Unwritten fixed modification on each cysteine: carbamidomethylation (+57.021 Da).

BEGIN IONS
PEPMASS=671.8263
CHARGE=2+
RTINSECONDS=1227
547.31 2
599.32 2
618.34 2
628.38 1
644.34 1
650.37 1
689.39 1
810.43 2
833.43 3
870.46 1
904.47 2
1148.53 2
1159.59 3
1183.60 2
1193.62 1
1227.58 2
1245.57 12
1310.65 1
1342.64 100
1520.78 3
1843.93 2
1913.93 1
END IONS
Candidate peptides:
1. PPDEAGSAAVCLR: 99%
Elemental formula: C55H91N17O20S | Precursor mass error: +2.5 ppm | Intensity explained: 17% | Cleavages seen: 7 of 12 | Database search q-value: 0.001 | From protein: Fascin (Fscn1, Q61553) | Measured neutral mass: 1341.638 Da | Peptide ends: one end was not made by the enzyme | Residues whose order the peaks leave open: D3-E4, G6-S7, V10-R13
Fragment ions: 547.31 is y_4, 618.34 is y_5, 689.39 is y_6, 833.43 is y_8, 904.47 is y_9, 1148.53 is y_11, 1245.57 is y_12, 1227.58 is y_12-18

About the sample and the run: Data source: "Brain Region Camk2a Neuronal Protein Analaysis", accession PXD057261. Source organism: Mus musculus. Brain tissue sonicated in urea/SDS lysis buffer, lipid and nucleic acid removal, pre-clearing, enrichment of azide-labelled proteins on DBCO agarose beads, digestion, desalting; nanoElute C18 25 cm, 32 min gradient, timsTOF Pro DDA-PASEF. Recorded for this sample: extract: BONCAT-labelled protein enrichment (DBCO beads). The digest was prepared with trypsin. Instrument of acquisition: timsTOF Pro.